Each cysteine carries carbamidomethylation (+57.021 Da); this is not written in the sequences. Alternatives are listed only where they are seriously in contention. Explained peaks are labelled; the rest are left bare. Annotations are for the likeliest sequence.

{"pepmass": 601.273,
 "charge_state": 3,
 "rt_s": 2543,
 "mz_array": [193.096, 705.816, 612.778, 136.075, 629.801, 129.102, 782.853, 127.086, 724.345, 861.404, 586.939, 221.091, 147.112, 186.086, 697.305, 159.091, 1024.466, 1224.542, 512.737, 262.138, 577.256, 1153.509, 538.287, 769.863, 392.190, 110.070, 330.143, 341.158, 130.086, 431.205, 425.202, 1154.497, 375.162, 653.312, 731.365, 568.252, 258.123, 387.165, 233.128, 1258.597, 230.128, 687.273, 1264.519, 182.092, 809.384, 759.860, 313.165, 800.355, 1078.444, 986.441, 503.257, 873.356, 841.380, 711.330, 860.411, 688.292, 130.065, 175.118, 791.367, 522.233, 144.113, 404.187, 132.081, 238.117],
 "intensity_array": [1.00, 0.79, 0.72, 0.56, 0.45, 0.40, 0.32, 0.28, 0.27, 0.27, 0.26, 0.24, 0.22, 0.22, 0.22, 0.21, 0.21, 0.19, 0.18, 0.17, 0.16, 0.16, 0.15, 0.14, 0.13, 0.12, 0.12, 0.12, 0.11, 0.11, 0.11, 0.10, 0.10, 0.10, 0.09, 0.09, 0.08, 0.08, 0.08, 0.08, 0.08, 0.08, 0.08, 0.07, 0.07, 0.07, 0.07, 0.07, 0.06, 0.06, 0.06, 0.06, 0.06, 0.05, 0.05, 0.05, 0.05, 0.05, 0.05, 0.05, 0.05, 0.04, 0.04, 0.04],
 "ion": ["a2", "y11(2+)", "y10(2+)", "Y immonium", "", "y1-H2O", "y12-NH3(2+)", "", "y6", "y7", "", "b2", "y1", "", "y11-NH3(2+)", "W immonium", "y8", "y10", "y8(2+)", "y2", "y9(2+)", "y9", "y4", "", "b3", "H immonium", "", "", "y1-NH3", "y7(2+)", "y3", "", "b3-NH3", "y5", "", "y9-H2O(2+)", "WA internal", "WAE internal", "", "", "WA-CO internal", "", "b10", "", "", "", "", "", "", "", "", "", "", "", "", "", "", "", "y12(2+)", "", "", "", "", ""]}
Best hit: GYK(+43.01)WAEYHADIYDK - high, 90%
PTMs: carbamylation on K3; Molecular formula: C84H112N20O25; Theoretical neutral mass: 1800.8107 Da; Intensity explained: 71%; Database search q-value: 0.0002; Protein's organism: Homo sapiens; Residues whose order the peaks leave open: G1-Y2

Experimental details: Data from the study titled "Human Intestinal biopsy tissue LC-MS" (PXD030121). The sample was prepared from Homo sapiens. Sample details: material: colon biopsy tissue; clinical group: severe ulcerative colitis; treatment: none (no infliximab history). Peptides were generated by digestion with trypsin. Spectra were acquired by HCD fragmentation; the instrument was Orbitrap Exploris 480.